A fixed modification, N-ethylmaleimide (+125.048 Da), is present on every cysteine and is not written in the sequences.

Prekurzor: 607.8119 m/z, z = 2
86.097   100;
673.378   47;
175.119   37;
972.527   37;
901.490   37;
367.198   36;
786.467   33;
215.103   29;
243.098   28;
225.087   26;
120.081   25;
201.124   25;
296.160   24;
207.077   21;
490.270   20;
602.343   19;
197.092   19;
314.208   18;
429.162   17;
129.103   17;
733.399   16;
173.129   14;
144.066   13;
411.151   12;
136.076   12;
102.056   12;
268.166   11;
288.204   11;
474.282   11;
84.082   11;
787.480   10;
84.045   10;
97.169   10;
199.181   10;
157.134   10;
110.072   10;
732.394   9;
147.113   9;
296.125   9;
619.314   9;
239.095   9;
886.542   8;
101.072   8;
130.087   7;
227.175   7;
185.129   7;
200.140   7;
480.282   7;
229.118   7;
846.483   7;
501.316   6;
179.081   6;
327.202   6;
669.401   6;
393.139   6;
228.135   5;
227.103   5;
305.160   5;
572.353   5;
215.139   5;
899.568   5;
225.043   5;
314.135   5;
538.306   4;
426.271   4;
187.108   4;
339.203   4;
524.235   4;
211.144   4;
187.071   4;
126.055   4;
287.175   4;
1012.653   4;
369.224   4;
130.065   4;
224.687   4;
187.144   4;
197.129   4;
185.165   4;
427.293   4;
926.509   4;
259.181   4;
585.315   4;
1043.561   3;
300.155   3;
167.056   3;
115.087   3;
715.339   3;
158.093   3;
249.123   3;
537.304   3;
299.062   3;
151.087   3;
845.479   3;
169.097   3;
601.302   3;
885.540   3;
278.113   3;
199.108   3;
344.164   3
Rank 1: [Acetyl]-EAADLAQWIR (confidence 60%) or something unlisted (confidence 40%)
Matched peaks: imm E-H2O (84.045); imm L/I (86.097); imm Q (101.072); imm E (102.056); a1 (144.066); int(LA-CO) (157.134); y1-NH3 (158.093); y1 (175.119); int(LA) (185.129); int(AD) (187.071); int(DL-CO) (201.124); a2 (215.103); b2-H2O (225.087); int(DL) (229.118); b2 (243.098); y2 (288.204); b3-H2O (296.125); int(ADL) (300.155); b3 (314.135); b4-H2O (411.151); b4 (429.162); y3 (474.282); b5-H2O (524.235); y4-NH3 (585.315); y4 (602.343); y5 (673.378); y6 (786.467); y7 (901.490); y8 (972.527); y9 (1043.561)

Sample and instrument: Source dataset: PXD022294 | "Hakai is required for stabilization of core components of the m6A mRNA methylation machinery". The sample material stems from Drosophila melanogaster. The sample: strain: S2R+; material: cells; genotype: control knockdown (lacZ dsRNA). Digestion of the proteins employed trypsin. Data were collected with HCD fragmentation on Q Exactive Plus.